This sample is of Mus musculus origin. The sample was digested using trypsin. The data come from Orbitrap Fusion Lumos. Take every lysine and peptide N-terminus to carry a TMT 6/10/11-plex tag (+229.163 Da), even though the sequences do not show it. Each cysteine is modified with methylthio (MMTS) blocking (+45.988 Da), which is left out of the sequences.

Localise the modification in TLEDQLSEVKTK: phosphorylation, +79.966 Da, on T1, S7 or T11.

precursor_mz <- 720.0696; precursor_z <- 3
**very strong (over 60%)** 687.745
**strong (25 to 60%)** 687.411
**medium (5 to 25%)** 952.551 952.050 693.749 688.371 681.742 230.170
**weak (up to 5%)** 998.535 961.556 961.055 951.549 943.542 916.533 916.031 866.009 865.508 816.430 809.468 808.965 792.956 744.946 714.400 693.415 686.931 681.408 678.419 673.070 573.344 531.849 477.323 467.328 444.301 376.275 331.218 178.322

Placement on S7 fits y4^2 at 467.328, y2 at 477.323 and y5^2 at 531.849; placement on T11 does not. Agreement with b1 at 331.218, b4 at 688.371 and b5 at 816.430 is found for S7 but not for T1. The location is S7: TLEDQLS[+79.9663]EVKTK.

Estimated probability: 99%
Assigned peaks: 687.411: precursor-98^3; 230.170: tag ion; 688.371: b4; 686.931: y8-98^2; 331.218: b1; 376.275: y1; 866.009: y11-98^2 M+1; 816.430: b5; 477.323: y2; 467.328: y4^2; 573.344: b3; 531.849: y5^2; 809.468: y10-98^2 M+1; 714.400: precursor-17^3; 444.301: b2; 865.508: y11-98^2; 808.965: y10-98^2; 998.535: b7-98